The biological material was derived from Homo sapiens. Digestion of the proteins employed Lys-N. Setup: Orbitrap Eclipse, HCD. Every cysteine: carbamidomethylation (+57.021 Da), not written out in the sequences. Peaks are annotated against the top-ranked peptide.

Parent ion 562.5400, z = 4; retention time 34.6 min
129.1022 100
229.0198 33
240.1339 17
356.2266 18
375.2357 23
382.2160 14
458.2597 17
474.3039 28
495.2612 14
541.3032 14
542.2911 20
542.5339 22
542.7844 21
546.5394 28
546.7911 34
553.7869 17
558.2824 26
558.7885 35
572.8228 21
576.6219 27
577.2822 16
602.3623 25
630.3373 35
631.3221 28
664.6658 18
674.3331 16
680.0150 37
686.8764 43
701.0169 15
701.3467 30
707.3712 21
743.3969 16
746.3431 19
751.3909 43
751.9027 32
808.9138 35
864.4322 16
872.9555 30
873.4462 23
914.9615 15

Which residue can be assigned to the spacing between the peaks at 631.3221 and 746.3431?
The peaks are 115.0210 apart, matching aspartate (D) with residue mass 115.0269.

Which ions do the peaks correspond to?
375.2357: y3 +LRS; 474.3039: y4 +V; 602.3623: y5 +Q; 572.8228: y9^2+; 382.2160: y9^3+; 630.3373: y10^2+ +D; 686.8764: y11^2+ +L; 458.2597: y11^3+; 751.3909: y12^2+ +E; 808.9138: y13^2+ +D; 872.9555: y14^2+ +Q; 356.2266: b3 +KQV; 631.3221: b5 +M(ox)Q; 746.3431: b6 +D; 864.4322: y14-17^2+; 240.1339: b2-17; 546.5394: parent-64^4+; 558.2824: parent-17^4+; 546.7911: parent-64^4+ M+1

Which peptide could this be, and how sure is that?
KQVM(ox)QDELDRKEEQVLRS
Certainty: 99%

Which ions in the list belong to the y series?
y3, y4, y5, y9, y10, y11, y12, y13 and y14.

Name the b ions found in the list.
b3, b5 and b6.

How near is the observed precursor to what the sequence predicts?
Calculation gives m/z 562.5404, hence an error of -0.7 ppm.

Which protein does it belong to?
Unconventional myosin-Va (MYO5A, Q9Y4I1), residues 1169 to 1186.